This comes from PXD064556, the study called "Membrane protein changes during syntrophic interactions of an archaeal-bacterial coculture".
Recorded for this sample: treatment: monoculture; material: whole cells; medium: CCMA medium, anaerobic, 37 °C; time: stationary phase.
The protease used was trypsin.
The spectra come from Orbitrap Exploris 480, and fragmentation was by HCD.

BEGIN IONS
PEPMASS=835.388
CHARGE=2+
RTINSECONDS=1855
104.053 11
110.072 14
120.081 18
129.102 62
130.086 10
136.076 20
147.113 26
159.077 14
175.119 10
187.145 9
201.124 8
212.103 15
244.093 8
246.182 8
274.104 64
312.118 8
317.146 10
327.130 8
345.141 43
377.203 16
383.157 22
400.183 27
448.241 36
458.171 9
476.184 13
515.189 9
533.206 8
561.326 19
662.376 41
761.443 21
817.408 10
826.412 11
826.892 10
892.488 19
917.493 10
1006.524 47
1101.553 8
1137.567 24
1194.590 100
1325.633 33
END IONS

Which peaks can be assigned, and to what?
{"147.113": "y1 +K", "377.203": "y3 +TE", "448.241": "y4 +A", "561.326": "y5 +I", "662.376": "y6 +T", "761.443": "y7 +V", "892.488": "y8 +M", "1006.524": "y9 +N", "1137.567": "y10 +M", "1194.590": "y11 +G", "1325.633": "y12 +M", "159.077": "b2 +TG", "274.104": "b3 +D", "345.141": "b4 +A", "476.184": "b5 +M", "533.206": "b6 +G", "129.102": "y1-18", "130.086": "y1-17", "327.130": "b4-18", "458.171": "b5-18", "515.189": "b6-18", "317.146": "a4", "201.124": "internal-VT", "244.093": "internal-GDA", "104.053": "imm(M)"}

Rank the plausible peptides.
#1 TGDAMGMNMVTIATEK	99%

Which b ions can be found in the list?
b2, b3, b4, b5 and b6.

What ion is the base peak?
m/z 1194.590 is assigned as y11, that is, the last 11 residues (GMNMVTIATEK), charge 1+.

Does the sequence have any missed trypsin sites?
No missed sites.